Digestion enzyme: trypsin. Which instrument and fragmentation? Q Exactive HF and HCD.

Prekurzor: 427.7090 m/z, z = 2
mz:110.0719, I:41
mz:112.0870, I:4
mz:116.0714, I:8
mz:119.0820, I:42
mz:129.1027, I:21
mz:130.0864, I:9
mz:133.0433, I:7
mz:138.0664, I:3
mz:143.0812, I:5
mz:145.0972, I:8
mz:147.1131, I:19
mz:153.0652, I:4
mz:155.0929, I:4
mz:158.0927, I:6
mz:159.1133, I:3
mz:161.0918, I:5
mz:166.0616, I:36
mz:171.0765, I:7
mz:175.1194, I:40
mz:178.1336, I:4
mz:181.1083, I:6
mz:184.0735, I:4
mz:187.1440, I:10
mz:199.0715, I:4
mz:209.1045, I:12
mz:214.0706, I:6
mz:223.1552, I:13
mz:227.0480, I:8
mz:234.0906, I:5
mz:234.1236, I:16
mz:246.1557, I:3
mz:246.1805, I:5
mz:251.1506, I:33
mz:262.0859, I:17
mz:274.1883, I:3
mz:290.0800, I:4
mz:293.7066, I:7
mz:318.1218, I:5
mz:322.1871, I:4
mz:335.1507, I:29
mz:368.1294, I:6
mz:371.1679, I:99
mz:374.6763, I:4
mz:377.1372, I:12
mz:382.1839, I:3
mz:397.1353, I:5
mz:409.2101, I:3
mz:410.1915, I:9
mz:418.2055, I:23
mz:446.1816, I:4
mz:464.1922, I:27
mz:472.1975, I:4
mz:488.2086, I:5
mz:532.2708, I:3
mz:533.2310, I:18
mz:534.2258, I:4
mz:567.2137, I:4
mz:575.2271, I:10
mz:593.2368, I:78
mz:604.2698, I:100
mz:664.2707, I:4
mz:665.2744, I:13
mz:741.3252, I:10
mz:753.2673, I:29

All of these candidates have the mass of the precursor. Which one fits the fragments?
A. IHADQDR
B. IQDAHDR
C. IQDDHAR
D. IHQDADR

IHADQDR, candidate A.

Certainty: very high
Fragment matches: 110.0719 = imm(H) | 112.0870 = imm(R-NH3) | 158.0927 = y1-NH3 | 175.1194 = y1 | 181.1083 = int HA-CO | 209.1045 = int HA | 223.1552 = a2 | 251.1506 = b2 | 322.1871 = b3 | 371.1679 = y6++ | 418.2055 = y3 | 533.2310 = y4 | 604.2698 = y5 | 741.3252 = y6